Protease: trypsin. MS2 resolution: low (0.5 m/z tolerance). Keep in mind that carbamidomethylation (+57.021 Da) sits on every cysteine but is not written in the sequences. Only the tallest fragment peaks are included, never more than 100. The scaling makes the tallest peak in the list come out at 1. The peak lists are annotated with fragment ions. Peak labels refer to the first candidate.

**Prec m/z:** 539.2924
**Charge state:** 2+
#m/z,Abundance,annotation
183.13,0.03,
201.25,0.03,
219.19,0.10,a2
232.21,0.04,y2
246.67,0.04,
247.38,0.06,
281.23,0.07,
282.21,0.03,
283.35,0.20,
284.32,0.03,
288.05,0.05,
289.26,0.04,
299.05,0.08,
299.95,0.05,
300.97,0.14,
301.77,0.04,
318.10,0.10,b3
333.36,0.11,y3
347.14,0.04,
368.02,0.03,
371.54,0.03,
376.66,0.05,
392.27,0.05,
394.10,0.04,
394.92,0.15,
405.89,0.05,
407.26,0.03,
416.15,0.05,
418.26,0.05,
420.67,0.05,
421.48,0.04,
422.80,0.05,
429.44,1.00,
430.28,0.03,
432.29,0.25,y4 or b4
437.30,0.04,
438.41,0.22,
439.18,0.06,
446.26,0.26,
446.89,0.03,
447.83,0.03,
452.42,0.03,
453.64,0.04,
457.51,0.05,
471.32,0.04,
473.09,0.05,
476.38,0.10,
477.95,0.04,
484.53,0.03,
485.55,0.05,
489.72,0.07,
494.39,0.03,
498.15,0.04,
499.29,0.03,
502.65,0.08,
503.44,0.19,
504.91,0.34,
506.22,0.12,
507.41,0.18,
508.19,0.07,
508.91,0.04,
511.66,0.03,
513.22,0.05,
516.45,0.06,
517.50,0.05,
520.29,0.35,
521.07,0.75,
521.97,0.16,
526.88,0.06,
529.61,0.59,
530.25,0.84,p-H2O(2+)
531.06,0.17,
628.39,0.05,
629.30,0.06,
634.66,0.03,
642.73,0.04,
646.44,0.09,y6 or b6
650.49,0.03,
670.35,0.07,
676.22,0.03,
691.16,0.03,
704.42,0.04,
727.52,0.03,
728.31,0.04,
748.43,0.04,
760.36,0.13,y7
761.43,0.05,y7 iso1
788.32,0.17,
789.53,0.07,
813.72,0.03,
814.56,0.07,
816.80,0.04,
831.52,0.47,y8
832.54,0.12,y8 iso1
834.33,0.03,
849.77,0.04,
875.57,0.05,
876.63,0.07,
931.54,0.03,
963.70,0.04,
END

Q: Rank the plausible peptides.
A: M[Oxidation]VANTIVTGR
Probability: 95%

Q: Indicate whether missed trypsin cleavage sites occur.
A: None.

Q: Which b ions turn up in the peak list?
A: b3.